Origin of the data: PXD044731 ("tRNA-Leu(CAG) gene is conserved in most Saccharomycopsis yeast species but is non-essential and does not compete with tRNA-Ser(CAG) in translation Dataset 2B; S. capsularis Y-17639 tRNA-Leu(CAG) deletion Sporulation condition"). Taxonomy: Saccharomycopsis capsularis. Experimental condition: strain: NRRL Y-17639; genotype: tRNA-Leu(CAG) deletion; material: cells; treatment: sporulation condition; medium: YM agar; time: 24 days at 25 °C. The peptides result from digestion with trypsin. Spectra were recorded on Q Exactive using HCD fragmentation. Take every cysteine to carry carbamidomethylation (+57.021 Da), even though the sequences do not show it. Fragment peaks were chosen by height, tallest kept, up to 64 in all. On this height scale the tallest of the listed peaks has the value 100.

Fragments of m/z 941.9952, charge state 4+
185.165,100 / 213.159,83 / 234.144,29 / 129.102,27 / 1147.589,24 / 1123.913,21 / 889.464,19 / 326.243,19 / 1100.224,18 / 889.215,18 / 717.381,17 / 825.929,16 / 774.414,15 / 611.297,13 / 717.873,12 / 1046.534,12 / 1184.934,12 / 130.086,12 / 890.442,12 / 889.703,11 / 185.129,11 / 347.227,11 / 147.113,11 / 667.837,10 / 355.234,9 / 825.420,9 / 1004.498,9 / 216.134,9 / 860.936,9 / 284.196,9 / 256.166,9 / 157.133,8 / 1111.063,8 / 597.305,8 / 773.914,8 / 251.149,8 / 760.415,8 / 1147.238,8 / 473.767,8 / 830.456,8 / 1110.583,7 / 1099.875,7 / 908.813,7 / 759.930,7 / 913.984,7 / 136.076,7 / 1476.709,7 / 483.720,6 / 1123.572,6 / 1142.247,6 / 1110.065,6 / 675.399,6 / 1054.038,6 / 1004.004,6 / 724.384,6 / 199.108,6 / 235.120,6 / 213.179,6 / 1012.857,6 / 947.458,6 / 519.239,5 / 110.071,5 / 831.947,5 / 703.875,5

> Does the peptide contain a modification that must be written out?
Modifications to report: none.

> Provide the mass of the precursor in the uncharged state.
Mass (neutral) 3763.952 Da, computed as (m/z − 1.00728) × 4.

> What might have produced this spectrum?
* LVLAACTWQRPHIIVLDEPTNYLDRDSLGALSK [99%]

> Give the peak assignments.
110.071 H immonium, 129.102 y1-H2O, 130.086 y1-NH3, 136.076 Y immonium, 147.113 y1, 157.133 internal LA-CO, 185.129 internal LA, 185.165 a2, 199.108 internal PT, 213.159 b2, 216.134 y2-H2O, 234.144 y2, 235.120 internal PH, 251.149 internal HI, 256.166 internal LAA, 284.196 internal VLA, 326.243 b3, 347.227 y3, 355.234 internal VLAA, 473.767 y9²⁺, 675.399 y7, 717.381 b12²⁺, 717.873 y13-NH3²⁺, 773.914 b13²⁺, 774.414 b13²⁺ 13C, 825.420 y15²⁺, 825.929 y15²⁺ 13C, 830.456 b14²⁺, 947.458 y17²⁺, 1004.004 y18²⁺, 1004.498 y18²⁺ 13C, 1012.857 y26³⁺, 1046.534 y27³⁺, 1099.875 y28³⁺, 1110.065 y20²⁺, 1123.572 y29³⁺, 1123.913 y29³⁺ 13C, 1147.238 y30³⁺, 1184.934 y31³⁺

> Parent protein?
Translation elongation factor EF-3 (DASC09_002270, A0AAV5QDZ7, Saccharomycopsis crataegensis), residues 907 to 939.

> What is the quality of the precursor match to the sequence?
Calculated m/z: 942.0003; error: -5.4 ppm.

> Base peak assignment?
The peak at m/z 185.165 is assigned to a2, which represents the first 2 residues (LV), charge 1+, minus CO.